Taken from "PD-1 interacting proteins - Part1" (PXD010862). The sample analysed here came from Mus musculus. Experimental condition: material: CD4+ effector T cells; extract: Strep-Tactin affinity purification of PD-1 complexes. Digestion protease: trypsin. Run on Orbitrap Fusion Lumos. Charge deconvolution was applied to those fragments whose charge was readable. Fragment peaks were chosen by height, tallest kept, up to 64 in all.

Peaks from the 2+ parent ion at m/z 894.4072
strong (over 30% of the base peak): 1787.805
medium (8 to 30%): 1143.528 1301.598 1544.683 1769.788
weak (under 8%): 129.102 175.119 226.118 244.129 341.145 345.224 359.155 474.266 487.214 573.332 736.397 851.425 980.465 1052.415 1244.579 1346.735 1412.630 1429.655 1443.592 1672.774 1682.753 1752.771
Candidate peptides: {"N(+0.98)KDQGTYEDYVEGLR": 0.99}
Mods: deamidation on N1
Error: -0.6 ppm
Share of listed intensity explained: 89%
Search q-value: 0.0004
Protein: Myosin light polypeptide 6 (Myl6, Q60605)
Organism: Mus musculus
Measured neutral mass: 1786.800 Da
Interpreted peaks: 175.12 [y1], 226.12 [b2-18], 244.13 [b2], 341.15 [b3-18], 345.22 [y3], 359.16 [b3], 474.27 [y4], 487.21 [b4], 573.33 [y5], 736.40 [y6], 851.43 [y7], 980.47 [y8], 1052.42 [b9], 1143.53 [y9], 1244.58 [y10], 1301.60 [y11], 1412.63 [y12-17], 1429.66 [y12], 1443.59 [b12], 1544.68 [y13], 1672.77 [y14], 1787.81 [prec]